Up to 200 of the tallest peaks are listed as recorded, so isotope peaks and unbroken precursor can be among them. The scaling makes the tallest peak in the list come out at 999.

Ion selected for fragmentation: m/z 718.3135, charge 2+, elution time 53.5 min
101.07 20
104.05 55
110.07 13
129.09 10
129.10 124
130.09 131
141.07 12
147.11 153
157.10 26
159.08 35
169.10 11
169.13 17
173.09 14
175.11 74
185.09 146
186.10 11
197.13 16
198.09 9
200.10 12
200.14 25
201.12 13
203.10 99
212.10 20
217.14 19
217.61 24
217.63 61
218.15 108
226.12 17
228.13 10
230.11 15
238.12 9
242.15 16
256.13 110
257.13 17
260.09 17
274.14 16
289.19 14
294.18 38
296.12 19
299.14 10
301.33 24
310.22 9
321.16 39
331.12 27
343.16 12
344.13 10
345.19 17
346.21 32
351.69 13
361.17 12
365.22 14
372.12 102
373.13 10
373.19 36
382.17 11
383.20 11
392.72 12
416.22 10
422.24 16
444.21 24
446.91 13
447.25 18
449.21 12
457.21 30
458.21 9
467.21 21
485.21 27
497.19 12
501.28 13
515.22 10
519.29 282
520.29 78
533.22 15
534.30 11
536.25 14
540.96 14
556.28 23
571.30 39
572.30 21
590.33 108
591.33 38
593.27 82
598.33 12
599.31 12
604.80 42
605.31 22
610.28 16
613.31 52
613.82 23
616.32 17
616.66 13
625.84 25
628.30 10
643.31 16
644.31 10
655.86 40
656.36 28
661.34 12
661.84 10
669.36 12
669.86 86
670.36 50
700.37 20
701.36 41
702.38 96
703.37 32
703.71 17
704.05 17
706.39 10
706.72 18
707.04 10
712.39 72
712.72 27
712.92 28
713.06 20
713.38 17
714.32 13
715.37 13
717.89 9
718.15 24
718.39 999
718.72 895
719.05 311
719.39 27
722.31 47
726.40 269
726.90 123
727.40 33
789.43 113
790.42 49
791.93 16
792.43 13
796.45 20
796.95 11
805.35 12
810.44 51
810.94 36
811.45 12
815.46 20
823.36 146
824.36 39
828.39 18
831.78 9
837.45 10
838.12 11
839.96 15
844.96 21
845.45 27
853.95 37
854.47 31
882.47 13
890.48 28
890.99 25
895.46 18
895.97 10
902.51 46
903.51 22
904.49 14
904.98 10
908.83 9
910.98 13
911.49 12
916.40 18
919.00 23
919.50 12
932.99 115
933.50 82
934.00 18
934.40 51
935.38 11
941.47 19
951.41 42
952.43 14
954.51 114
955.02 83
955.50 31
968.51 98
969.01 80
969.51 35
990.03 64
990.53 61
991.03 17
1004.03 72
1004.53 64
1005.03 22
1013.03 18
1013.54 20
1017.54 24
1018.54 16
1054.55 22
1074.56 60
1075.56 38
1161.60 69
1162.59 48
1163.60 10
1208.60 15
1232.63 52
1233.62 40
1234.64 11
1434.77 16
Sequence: (pyro)-QEMLQTEGSQCAK (near certain)
Elemental formula: C57H94N16O23S2 | Bonds covered: 10 of 12 | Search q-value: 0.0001 | Protein match: V-type proton ATPase subunit H (Atp6v1h, Q8BVE3) | Protein's organism: Mus musculus | Precursor neutral mass: 1434.612 Da
Peaks accounted for: 147.11 is y(1), 823.36 is y(8), 130.09 is y(1)-NH3, 129.10 is y(1)-H2O, 218.15 is y(2), 372.12 is b(3), 593.27 is y(6), 104.05 is immonium M, 934.40 is y(9)-NH3, 722.31 is y(7), 951.41 is y(9), 321.16 is y(3), 824.36 is y(8) 13C, 457.21 is a(4), 485.21 is b(4), 200.14 is y(2)-H2O, 467.21 is y(9)-H2O 2+, 101.07 is immonium Q, 536.25 is y(5), 201.12 is y(2)-NH3, 714.32 is b(6), 449.21 is y(4), 805.35 is y(8)-H2O, 344.13 is a(3)
Apparently also in the isolation window: LWRDGRGAAQNIIPASTGAAK (3+), giving 289.19 is y(3), 346.21 is y(4), 447.25 is y(5), 571.30 is b(4), 702.38 is y(8), 815.46 is y(9)

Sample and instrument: Organism of origin: Mus musculus. The digest was prepared with trypsin. The instrument was Q Exactive HF, and the fragmentation method was HCD.